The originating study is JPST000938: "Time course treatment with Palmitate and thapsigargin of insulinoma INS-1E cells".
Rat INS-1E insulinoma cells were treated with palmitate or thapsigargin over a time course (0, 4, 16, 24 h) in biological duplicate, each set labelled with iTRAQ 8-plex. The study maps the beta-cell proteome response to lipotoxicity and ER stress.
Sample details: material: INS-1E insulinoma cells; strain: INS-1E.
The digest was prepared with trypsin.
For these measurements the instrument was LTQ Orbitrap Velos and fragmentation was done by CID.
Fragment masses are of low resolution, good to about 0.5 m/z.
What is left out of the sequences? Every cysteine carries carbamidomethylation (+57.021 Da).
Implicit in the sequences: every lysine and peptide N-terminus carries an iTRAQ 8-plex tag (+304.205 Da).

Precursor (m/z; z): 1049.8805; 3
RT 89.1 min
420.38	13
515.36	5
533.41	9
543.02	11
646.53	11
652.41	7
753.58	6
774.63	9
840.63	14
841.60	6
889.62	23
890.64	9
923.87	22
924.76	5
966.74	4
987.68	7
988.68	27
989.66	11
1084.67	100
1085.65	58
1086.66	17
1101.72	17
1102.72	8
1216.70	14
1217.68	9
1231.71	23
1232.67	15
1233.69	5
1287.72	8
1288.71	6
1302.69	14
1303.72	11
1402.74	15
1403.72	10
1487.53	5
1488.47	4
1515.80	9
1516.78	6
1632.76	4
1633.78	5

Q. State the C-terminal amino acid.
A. It is arginine (R).

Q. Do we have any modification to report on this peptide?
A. No, none.

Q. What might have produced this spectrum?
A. DILQDVLDADLSNEAFPFSTHQLVR, very high, 99%

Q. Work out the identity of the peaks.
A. 420.38 is b(1), 533.41 is b(2), 543.02 is y(9)(2+), 646.53 is b(3), 652.41 is y(5), 753.58 is y(6), 774.63 is b(4), 840.63 is y(7), 841.60 is y(7) M+1, 889.62 is b(5), 890.64 is b(5) M+1, 923.87 is b(14)(2+), 966.74 is y(17)(2+), 987.68 is y(8), 988.68 is b(6), 989.66 is b(6) M+1, 1084.67 is y(9), 1085.65 is y(9) M+1, 1101.72 is b(7), 1102.72 is b(7) M+1, 1216.70 is b(8), 1217.68 is b(8) M+1, 1231.71 is y(10), 1232.67 is y(10) M+1, 1287.72 is b(9), 1288.71 is b(9) M+1, 1302.69 is y(11), 1303.72 is y(11) M+1, 1402.74 is b(10), 1403.72 is b(10) M+1, 1487.53 is b(24)(2+), 1515.80 is b(11), 1516.78 is b(11) M+1, 1632.76 is y(14), 1633.78 is y(14) M+1

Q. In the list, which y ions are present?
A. y5, y6, y7, y8, y9, y10, y11, y14 and y17.

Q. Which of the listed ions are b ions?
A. b1, b2, b3, b4, b5, b6, b7, b8, b9, b10, b11, b14 and b24.